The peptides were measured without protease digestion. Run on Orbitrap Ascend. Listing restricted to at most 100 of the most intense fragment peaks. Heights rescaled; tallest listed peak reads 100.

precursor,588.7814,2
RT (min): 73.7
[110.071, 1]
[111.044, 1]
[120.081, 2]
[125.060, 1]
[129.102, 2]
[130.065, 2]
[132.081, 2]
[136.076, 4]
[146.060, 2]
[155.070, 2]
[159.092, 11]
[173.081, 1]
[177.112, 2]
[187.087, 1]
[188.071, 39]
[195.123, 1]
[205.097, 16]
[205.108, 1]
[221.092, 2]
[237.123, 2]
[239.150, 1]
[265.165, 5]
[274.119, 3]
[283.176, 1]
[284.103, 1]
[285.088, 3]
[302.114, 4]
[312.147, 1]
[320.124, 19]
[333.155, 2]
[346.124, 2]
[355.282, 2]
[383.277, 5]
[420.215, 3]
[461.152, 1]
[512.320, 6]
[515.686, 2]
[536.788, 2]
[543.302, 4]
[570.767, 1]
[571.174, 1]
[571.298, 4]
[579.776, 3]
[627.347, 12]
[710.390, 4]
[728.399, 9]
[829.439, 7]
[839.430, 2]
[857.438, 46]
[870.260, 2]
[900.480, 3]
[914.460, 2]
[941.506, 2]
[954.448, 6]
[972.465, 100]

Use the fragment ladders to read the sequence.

Charge 2+ and m/z 588.7814 put the neutral mass of the precursor at 1175.548 Da.

Stepping through the b ions from the N-terminus, beginning from a proton (1.007):
b? 383.277: +382.270 = a stretch of undetermined residues
b? 512.320: +129.043 = E
b? 627.347: +115.027 = D
b? 728.399: +101.052 = T
b? 857.438: +129.039 = E
b? 972.465: +115.027 = D
MH+ - H2O - last b ion: 186.08 = W

So far the sequence reads [gap 382.270]EDTEDW, with masses in place of the unread parts.

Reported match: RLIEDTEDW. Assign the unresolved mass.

382.270 Da is RLI, whose residues add up to 382.269.
Whole peptide: calculated 1175.546 Da, measured 1175.548.

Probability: 0.99
What each peak is:
y1 205.097
y2 320.124
b3 383.277
b4 512.320
b5 627.347
b6 728.399
b7 857.438
b8 972.465
y1-H2O 187.087
y2-H2O 302.114
b6-H2O 710.390
b7-H2O 839.430
b7-H2O(2+) 420.215
b8-H2O 954.448
a3 355.282
a7 829.439
parent-H2O(2+) 579.776
internal EDT 346.124
internal DTED 461.152
imm W 159.092